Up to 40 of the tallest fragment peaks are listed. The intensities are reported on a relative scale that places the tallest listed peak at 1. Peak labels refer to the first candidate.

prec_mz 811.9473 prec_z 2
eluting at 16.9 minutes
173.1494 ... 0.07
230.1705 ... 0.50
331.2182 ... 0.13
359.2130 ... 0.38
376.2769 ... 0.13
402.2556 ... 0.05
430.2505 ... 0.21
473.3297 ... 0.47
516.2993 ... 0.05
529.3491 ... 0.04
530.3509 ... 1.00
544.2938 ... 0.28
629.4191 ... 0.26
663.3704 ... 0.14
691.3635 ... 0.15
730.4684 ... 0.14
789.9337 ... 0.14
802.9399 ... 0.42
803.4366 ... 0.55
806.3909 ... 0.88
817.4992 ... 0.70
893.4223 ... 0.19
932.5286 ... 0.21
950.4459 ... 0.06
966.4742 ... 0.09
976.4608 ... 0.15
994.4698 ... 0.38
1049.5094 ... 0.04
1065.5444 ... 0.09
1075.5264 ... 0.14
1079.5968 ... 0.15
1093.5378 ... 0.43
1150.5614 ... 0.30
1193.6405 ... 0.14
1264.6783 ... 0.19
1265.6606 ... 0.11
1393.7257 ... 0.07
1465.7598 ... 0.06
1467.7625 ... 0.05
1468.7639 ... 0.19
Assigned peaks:
376.2769,y(1)
473.3297,y(2)
530.3509,y(3)
629.4191,y(4)
730.4684,y(5)
817.4992,y(6)
932.5286,y(7)
1079.5968,y(8)
1193.6405,y(9)
1264.6783,y(10)
359.2130,b(1)
430.2505,b(2)
544.2938,b(3)
691.3635,b(4)
806.3909,b(5)
893.4223,b(6)
994.4698,b(7)
1093.5378,b(8)
1150.5614,b(9)
976.4608,b(7)-H2O
1075.5264,b(8)-H2O
331.2182,a(1)
402.2556,a(2)
516.2993,a(3)
663.3704,a(4)
966.4742,a(7)
1065.5444,a(8)
802.9399,precursor-H2O^2
803.4366,precursor-NH3^2
230.1705,cleaved tag
What it could be:
- (+229.16)-EANFDSTVGPK(+229.16) (prob. 0.99)
Elemental formula: C66[13C]8H117N15[15N]2O23 | Calculated monoisotopic mass: 1621.8717 Da | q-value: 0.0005 | Source protein: Photosystem I reaction center subunit V, chloroplastic (PSAG, P14224) | Location: 60-70 | Neutral mass: 1621.880 Da

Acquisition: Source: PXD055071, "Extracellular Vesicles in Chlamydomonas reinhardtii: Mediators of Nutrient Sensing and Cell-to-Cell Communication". Species of origin: Chlamydomonas reinhardtii. Sample details: material: extracellular vesicles from culture medium. Cleaved with trypsin. Recorded with HCD fragmentation (instrument: Orbitrap Fusion).